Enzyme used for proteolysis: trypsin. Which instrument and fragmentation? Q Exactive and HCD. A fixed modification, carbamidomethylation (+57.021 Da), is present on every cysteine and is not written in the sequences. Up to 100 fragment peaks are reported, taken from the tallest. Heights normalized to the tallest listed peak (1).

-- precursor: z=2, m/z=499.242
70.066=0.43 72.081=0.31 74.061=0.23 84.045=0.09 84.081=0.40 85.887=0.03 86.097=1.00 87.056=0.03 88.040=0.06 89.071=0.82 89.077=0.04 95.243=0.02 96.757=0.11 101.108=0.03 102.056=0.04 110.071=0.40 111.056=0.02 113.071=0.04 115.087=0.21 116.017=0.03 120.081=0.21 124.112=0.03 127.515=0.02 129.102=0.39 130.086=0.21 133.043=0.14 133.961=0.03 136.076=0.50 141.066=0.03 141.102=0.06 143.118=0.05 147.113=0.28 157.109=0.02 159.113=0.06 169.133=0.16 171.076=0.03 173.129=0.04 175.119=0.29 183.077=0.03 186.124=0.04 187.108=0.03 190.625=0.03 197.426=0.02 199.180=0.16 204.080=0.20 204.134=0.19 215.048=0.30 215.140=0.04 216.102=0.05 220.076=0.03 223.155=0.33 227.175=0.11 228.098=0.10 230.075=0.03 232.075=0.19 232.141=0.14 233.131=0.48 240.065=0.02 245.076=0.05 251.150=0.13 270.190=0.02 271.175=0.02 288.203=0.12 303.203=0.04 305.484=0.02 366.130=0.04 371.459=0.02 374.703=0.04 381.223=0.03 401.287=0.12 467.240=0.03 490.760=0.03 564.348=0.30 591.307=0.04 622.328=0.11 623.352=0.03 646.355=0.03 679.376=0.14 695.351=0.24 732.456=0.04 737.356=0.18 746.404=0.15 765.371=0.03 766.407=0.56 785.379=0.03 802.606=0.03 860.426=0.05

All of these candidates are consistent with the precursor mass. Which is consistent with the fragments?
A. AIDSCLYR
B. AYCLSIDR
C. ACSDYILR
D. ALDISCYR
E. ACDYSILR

Result: C, ACSDYILR.

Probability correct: 99%
Labelled peaks: 86.10: Imm-L/I, 766.41: y_6, 136.08: Imm-Y, 564.35: y_4, 175.12: y_1, 204.08: a_2, 232.08: b_2, 679.38: y_5, 133.04: Imm-C(cam), 288.20: y_2, 401.29: y_3, 88.04: Imm-D, 366.13: int SDY, 374.70: y_6-H2O(2+), 270.19: y_2-H2O, 271.18: y_2-NH3, 157.11: y_1-H2O